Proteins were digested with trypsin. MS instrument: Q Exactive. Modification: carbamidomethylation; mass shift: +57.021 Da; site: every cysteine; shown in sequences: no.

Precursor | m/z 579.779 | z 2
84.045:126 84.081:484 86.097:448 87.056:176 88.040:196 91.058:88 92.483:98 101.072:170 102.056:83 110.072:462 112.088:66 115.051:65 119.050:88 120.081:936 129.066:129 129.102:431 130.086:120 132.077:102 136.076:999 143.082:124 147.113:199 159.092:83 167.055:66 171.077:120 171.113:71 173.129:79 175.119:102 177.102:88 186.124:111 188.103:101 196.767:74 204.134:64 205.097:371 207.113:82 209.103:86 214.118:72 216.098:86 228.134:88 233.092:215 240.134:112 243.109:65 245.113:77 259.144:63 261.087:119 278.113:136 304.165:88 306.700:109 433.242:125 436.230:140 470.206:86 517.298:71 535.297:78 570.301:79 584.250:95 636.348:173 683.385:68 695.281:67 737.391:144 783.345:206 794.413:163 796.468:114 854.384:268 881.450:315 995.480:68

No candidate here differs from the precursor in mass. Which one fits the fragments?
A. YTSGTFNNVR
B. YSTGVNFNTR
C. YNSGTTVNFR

Result: C, YNSGTTVNFR.

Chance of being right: 99%
Peak labels:
  175.119 y1
  436.230 y3
  535.297 y4
  636.348 y5
  737.391 y6
  794.413 y7
  881.450 y8
  995.480 y9
  278.113 b2
  261.087 b2-NH3
  87.056 imm. N
  112.088 imm. R-NH3
  120.081 imm. F
  136.076 imm. Y